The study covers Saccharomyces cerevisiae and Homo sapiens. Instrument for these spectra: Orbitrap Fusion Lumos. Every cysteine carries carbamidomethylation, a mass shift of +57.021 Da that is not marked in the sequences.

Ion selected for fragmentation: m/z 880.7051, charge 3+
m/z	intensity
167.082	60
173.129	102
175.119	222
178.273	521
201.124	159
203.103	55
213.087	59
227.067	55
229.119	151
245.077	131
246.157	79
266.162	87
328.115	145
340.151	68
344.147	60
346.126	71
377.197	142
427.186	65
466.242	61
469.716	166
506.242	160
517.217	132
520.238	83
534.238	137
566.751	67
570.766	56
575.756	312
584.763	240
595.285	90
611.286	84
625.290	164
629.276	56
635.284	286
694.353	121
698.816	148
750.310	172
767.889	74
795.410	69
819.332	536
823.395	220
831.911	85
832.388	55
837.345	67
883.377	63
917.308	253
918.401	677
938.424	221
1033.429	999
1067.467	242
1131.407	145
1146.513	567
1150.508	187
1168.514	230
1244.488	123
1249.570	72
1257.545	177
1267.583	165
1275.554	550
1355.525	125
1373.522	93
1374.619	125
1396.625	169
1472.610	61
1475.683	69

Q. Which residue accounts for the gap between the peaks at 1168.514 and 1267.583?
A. The difference is 99.069, which corresponds to valine (V), residue mass 99.068.

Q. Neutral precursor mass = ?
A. 2639.093 Da = 3 × (m/z − 1.00728).

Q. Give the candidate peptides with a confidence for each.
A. HKAEEVEDETVELDVS[+79.9663]DEEMAR - near certain, 99%

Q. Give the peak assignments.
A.
175.119: y1
246.157: y2
377.197: y3
506.242: y4
635.284: y5
750.310: y6
917.308: y7
1131.407: y9
1244.488: y10
1373.522: y11
1472.610: y12
266.162: b2
466.242: b4
595.285: b5
694.353: b6
823.395: b7
938.424: b8
469.716: b8++
1067.467: b9
534.238: b9++
1168.514: b10
584.763: b10++
1267.583: b11
1396.625: b12
698.816: b12++
819.332: y7-H3PO4
918.401: y8-H3PO4
1033.429: y9-H3PO4
517.217: y9-H3PO4++
1146.513: y10-H3PO4
1275.554: y11-H3PO4
1355.525: y11-H2O
1374.619: y12-H3PO4
1475.683: y13-H3PO4
1150.508: b10-H2O
575.756: b10-H2O++
1249.570: b11-H2O
625.290: b11-H2O++
795.410: a7
173.129: internal-TV-CO
201.124: internal-TV
227.067: internal-ED-H2O
229.119: internal-EV
245.077: internal-ED
328.115: internal-DET-H2O
344.147: internal-VED
346.126: internal-DET